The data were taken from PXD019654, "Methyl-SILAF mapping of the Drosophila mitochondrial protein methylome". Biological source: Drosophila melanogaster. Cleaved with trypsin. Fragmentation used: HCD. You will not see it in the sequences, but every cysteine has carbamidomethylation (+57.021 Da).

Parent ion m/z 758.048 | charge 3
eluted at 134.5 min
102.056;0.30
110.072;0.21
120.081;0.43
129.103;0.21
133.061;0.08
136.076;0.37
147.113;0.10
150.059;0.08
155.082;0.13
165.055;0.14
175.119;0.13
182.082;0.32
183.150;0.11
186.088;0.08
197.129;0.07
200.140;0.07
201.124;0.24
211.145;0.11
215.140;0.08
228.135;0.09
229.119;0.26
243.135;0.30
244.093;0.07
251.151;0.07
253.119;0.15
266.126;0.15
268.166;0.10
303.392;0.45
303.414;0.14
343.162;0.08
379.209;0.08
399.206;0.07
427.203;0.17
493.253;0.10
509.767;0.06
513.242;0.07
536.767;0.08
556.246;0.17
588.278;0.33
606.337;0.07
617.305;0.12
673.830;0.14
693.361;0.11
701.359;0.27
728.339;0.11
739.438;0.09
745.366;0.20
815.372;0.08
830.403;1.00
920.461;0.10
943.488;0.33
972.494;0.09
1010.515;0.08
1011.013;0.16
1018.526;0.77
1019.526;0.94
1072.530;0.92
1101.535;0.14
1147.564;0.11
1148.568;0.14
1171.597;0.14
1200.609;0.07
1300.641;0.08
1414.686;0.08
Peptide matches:
- RSQTDLELEVENLGAHLNAY (0.99)
Modified residues: none | Calculated mass: 2271.1131 Da | Explained intensity: 57% | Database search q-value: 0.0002 | Precursor neutral mass: 2271.122 Da | Cleavage: one end was not made by the enzyme
Assignments:
102.056 Imm-E
110.072 Imm-H
136.076 Imm-Y
182.082 y1
186.088 int. NA
200.140 int. NL-CO
201.124 int. DL-CO
215.140 int. LE-CO
228.135 int. NL
229.119 int. DL
243.135 int. LE
244.093 int. EN
251.151 int. HL
253.119 y2
266.126 int. GAH
343.162 int. VEN
379.209 int. LGAH
536.767 b9^2
588.278 b5
617.305 y5
701.359 b6
728.339 y7-NH3
745.366 y7
830.403 b7
943.488 b8
972.494 y9
1010.515 b18^2
1011.013 b18^2 13C
1072.530 b9
1101.535 y10
1171.597 b10
1200.609 y11
1300.641 b11
1414.686 b12